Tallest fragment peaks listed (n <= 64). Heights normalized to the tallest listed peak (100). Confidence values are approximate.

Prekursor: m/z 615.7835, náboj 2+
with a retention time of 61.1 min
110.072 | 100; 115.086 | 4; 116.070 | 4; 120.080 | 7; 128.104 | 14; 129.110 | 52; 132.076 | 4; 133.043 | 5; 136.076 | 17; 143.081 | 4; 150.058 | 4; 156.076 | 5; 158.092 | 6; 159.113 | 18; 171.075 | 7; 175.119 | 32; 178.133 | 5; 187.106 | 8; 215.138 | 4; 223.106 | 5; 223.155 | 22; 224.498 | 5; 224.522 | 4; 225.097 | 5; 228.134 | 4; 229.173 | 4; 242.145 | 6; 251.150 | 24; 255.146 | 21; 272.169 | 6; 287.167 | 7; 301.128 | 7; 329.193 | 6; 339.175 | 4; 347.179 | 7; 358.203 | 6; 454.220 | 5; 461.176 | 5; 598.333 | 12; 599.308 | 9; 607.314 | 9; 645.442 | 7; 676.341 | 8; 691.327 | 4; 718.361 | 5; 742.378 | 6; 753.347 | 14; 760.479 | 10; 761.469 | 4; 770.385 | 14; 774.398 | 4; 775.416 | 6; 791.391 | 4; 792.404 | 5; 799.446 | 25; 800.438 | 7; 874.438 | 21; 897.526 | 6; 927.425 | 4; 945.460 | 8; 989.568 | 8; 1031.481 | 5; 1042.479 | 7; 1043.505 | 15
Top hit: HLNLEYHSSM
Confidence: 0.98
Modifications: none
Chemical formula: C53H79N15O17S
Theoretical neutral mass: 1229.5499 Da
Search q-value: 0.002
Protein match: Isocitrate dehydrogenase [NAD] subunit beta, mitochondrial (IDH3B, O43837)
Protein positions: 335-344
Observed mass: 1229.552 Da
Residues the ladder does not order: H1-L2, N3-E5
Fragment ions:
110.072: immonium H
251.150: b2+
223.155: a2+
136.076: immonium Y
770.385: b6+
753.347: b6-NH3+
607.314: b5+
347.179: b3-H2O+
461.176: y4+
454.220: b7++
150.058: y1+

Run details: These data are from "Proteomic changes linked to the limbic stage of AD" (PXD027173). Origin (species): Homo sapiens. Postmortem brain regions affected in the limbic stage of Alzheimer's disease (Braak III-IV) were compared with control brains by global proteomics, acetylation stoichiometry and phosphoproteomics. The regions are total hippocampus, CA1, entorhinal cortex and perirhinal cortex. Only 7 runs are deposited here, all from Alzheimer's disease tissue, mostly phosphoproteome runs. Sample conditions: material: brain tissue, entorhinal cortex; clinical group: Alzheimer's disease (Braak stage III-IV); extract: NAS-d3 chemical acetylation, unenriched peptides (global proteome and acetylome). The digestion used trypsin. How were the spectra acquired? On Q Exactive HF, using HCD.